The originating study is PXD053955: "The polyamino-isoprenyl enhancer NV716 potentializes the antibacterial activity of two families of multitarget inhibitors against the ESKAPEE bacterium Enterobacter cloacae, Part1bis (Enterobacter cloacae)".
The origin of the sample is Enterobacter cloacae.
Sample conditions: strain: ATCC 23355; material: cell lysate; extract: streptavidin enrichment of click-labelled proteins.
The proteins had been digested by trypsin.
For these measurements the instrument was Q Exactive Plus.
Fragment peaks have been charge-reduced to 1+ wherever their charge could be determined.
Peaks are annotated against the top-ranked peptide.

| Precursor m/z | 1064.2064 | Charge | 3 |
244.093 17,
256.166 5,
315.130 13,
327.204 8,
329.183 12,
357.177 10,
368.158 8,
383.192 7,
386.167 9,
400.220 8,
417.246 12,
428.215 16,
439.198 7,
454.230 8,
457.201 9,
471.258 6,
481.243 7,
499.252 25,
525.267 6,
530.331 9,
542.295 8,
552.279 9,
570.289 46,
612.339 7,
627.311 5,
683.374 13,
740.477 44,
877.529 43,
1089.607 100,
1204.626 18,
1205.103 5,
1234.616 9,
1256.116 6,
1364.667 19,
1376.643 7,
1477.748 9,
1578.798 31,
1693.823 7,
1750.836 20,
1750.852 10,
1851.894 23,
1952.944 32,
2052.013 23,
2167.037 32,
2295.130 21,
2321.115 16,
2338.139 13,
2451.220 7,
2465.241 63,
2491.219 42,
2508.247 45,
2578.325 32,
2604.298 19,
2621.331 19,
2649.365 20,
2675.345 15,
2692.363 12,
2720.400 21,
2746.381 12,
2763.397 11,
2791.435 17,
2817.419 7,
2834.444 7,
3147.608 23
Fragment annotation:
* 417.246 = y3 +LER
* 530.331 = y4 +I
* 877.529 = y7 +HPI
* 1089.607 = y9 +PD
* 1204.626 = y10 +D
* 1364.667 = y11 +C[Carbamidomethyl]
* 1477.748 = y12 +L
* 1578.798 = y13 +T
* 1693.823 = y14 +D
* 1750.836 = y15 +G
* 1851.894 = y16 +T
* 1952.944 = y17 +T
* 2052.013 = y18 +V
* 2167.037 = y19 +D
* 2338.139 = y20 +K[Carbamyl]
* 2451.220 = y21 +L
* 2508.247 = y22 +G
* 2621.331 = y23 +I
* 2692.363 = y24 +A
* 2763.397 = y25 +A
* 2834.444 = y26 +A
* 244.093 = b3 +AGD
* 357.177 = b4 +I
* 428.215 = b5 +A
* 499.252 = b6 +A
* 570.289 = b7 +A
* 683.374 = b8 +I
* 400.220 = y3-NH3
* 2321.115 = y20-NH3
* 2491.219 = y22-NH3
* 2604.298 = y23-NH3
* 2675.345 = y24-NH3
* 2746.381 = y25-NH3
* 2817.419 = y26-NH3
* 481.243 = b6-H2O
* 552.279 = b7-H2O
* 329.183 = a4
* 471.258 = a6
* 542.295 = a7
* 256.166 = internal-IAA
* 327.204 = internal-IAAA
Candidate: AGDIAAAIGLK[Carbamyl]DVTTGDTLC[Carbamidomethyl]DPDHPIILER (confidence 90%)
PTMs: carbamylation on K11 and carbamidomethylation on C20; Elemental formula: C136H224N38O48S; Backbone bonds with an ion: 22 of 29; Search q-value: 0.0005; Residues the ladder does not order: A1-D3, P22-D23, H24-I26, L28-R30